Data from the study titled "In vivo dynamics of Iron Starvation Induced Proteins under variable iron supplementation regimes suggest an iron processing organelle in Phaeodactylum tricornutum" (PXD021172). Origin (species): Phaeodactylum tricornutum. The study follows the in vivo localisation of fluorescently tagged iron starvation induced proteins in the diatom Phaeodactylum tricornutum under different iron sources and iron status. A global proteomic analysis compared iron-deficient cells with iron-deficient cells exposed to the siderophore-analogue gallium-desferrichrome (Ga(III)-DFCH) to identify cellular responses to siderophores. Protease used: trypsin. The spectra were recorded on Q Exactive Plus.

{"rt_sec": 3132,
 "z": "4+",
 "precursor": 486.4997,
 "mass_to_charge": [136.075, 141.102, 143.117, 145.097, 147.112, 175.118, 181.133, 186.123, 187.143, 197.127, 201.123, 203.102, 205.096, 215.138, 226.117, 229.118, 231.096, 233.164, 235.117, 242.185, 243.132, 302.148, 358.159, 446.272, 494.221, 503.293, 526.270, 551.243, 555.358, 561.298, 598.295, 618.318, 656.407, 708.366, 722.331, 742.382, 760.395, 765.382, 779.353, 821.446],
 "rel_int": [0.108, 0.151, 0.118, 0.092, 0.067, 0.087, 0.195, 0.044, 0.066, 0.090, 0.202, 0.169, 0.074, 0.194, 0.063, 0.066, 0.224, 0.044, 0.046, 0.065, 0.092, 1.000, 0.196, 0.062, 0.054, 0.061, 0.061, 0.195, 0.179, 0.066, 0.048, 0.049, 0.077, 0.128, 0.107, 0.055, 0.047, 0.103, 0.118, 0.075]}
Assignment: (cam)-KSYDLDITEIFDGNKK (more likely than not); alternatively K(cam)SYDLDITEIFDGNKK (less likely)
Matched peaks (first sequence): imm(Y) = 136.075; y1 = 147.112; b1 = 186.123; y4 = 446.272; y9++ = 526.270; b4 = 551.243; y5 = 561.298; y6 = 708.366; b6 = 779.353; y7 = 821.446